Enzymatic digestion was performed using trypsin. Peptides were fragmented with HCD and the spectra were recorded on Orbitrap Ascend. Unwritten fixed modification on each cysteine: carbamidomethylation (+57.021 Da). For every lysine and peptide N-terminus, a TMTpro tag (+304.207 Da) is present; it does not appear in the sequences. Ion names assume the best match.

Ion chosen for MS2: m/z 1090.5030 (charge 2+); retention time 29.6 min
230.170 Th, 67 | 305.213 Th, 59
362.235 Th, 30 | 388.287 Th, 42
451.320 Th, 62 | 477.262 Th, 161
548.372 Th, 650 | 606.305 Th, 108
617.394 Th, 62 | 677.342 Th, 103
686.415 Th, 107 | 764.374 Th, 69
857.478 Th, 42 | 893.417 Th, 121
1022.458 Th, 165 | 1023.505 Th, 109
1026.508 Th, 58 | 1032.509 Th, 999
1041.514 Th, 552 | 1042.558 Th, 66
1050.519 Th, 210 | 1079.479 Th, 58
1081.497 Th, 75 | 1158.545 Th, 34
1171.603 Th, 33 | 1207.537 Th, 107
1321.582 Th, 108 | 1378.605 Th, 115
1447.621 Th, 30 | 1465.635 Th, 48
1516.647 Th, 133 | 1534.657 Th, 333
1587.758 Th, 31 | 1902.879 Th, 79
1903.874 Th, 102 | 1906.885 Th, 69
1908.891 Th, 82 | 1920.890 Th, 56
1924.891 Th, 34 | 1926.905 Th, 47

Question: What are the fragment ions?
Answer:
451.32,y1
548.37,y2
1158.55,y8
362.24,b1
477.26,b2
606.31,b3
677.34,b4
764.37,b5
893.42,b6
1022.46,b7
1079.48,b8
1207.54,b9
1321.58,b10
1378.61,b11
1465.64,b12
617.39,y3-H3PO4
1447.62,b12-H2O
1534.66,b13-H3PO4
1041.51,p-H3PO4(2+)
1081.50,p-H2O(2+)
305.21,cleaved tag

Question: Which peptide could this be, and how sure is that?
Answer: GDEASEEGQNGSS(ph)PK
Conf.: 99%